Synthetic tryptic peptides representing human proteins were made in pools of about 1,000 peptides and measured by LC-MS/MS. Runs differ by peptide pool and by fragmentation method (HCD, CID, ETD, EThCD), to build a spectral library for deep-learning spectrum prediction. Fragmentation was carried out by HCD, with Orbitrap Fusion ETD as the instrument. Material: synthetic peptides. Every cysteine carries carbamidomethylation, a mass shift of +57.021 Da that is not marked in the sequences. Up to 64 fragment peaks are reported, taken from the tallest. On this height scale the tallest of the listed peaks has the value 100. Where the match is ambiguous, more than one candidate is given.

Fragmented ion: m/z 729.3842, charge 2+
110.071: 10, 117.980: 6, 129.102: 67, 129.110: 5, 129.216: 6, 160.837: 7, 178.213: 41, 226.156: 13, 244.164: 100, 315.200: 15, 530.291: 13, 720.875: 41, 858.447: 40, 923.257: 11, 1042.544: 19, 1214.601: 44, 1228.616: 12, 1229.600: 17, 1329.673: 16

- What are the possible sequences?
  KTGEALQAESQAPK 99%

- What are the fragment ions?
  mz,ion
129.102,y1-H2O
226.156,y2-H2O
244.164,y2
315.200,y3
530.291,y5
720.875,precursor-NH3++
858.447,y8
1042.544,y10
1214.601,b12
1228.616,y12
1229.600,y12 M+1
1329.673,y13

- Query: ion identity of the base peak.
  The ion y2 gives the peak at m/z 244.164; it corresponds to the last 2 residues (PK), charge 1+.

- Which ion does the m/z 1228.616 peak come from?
  m/z 1228.616, ion y12, the last 12 residues (GEALQAESQAPK), charge 1+.